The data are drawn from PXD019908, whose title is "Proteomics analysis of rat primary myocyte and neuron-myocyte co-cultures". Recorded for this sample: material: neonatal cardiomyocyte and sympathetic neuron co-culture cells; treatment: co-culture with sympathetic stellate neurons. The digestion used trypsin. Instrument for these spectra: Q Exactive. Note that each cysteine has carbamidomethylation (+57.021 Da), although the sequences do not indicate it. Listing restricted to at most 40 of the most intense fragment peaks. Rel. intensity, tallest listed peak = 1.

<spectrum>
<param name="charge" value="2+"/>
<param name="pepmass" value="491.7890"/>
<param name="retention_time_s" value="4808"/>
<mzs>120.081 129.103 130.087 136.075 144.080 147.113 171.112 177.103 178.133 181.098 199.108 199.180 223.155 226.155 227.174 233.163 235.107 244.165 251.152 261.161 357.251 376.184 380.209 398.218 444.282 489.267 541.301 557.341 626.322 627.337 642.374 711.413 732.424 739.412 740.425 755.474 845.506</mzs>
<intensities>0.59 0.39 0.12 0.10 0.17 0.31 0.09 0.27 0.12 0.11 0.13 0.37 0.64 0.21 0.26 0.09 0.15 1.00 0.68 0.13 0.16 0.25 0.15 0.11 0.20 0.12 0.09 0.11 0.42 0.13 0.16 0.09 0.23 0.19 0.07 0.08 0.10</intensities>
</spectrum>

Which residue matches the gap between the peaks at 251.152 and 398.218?
Taking the difference yields 147.066, in agreement with phenylalanine (F), residue mass 147.068.

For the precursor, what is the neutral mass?
981.563 Da; that is (m/z − 1.00728) times 2.

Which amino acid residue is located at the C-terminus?
Lysine, written K.

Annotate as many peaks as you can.
immonium F	120.08
y1-H2O	129.10
y1-NH3	130.09
y1	147.11
a2	223.16
y2-H2O	226.16
int(LF-CO)	233.16
y2	244.17
b2	251.15
int(LF)	261.16
y3	357.25
int(FLD)	376.18
b3-H2O	380.21
b3	398.22
int(LFLD)	489.27
b5	626.32
a6	711.41
y6	732.42
b6	739.41
y7	845.51

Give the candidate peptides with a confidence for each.
HLFLDLPK, probability 99%

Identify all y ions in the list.
y1, y2, y3, y6 and y7.